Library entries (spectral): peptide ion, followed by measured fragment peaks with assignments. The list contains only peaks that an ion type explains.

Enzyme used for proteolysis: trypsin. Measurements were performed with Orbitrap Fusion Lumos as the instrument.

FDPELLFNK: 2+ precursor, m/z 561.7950
860.486 , 1000 [y7]
120.081 , 331 [Imm-F]
634.392 , 275 [y5]
235.107 , 213 [a2]
763.433 , 209 [y6]
227.102 , 203 [PE internal]
340.186 , 196 [PEL internal]
408.224 , 167 [y3]
521.307 , 138 [y4]
263.102 , 131 [b2]
199.108 , 117 [PE-CO internal]
261.156 , 116 [y2]
129.102 , 94 [y1-H2O]
453.271 , 90 [PELL internal]
600.339 , 55 [PELLF internal]
147.113 , 48 [y1]
745.422 , 43 [y6-H2O]
715.367 , 40 [b6]
975.508 , 34 [y8]
244.129 , 30 [y2-NH3]
342.129 , 23 [DPE internal]
130.086 , 22 [y1-NH3]
843.461 , 22 [y7-NH3]
391.197 , 21 [y3-NH3]
697.354 , 18 [b6-H2O]
356.216 , 17 [ELL internal]
227.174 , 17 [LL internal]
714.381 , 16 [PELLFN internal]
421.742 , 14 [y7-H2O^2]
262.118 , 13 [FN internal]
455.212 , 12 [DPEL internal]
617.367 , 12 [y5-NH3]
338.207 , 11 [ELL-H2O internal]
602.287 , 10 [b5]
Confidence: 99%

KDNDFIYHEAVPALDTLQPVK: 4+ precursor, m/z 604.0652
1332.619 , 1000 [b11]
1233.551 , 792 [b10]
343.234 , 371 [y3]
800.451 , 356 [y7]
1162.514 , 319 [b9]
1500.710 , 296 [b13]
1304.623 , 212 [a11]
685.425 , 165 [y6]
782.440 , 139 [y7-H2O]
454.266 , 117 [y4-NH3]
1429.672 , 106 [b12]
584.375 , 103 [y5]
397.207 , 95 [EAVP internal]
147.113 , 81 [y1]
1033.472 , 76 [b8]
913.534 , 58 [y8]
169.097 , 54 [PA internal]
471.291 , 54 [y4]
1315.597 , 54 [b11-NH3]
129.102 , 52 [y1-H2O]
453.283 , 50 [y4-H2O]
1205.558 , 49 [a10]
1728.829 , 45 [b15]
169.133 , 42 [VP-CO internal]
197.129 , 42 [VP internal]
110.071 , 41 [Imm-H]
1134.526 , 41 [a9]
130.086 , 39 [y1-NH3]
141.102 , 37 [PA-CO internal]
608.765 , 35 [b10-NH3^2]
1613.800 , 32 [b14]
733.346 , 31 [b6]
1472.718 , 31 [a13]
242.150 , 29 [LQ internal]
189.087 , 23 [DT-CO internal]
1811.855 , 23 [b16-H2O]
473.200 , 23 [b4]
895.528 , 23 [y8-H2O]
1145.497 , 22 [b9-NH3]
217.082 , 21 [DT internal]
187.144 , 21 [TL-CO internal]
246.180 , 20 [y2]
229.118 , 20 [LD internal]
657.812 , 20 [b11-H2O^2]
282.180 , 18 [PAL internal]
1005.478 , 17 [a8]
101.071 , 17 [Imm-Q]
437.215 , 16 [HEAV internal]
215.139 , 16 [TL internal]
984.573 , 15 [y9]
1081.629 , 15 [y10]
325.185 , 15 [QPV internal]
Confidence: 99%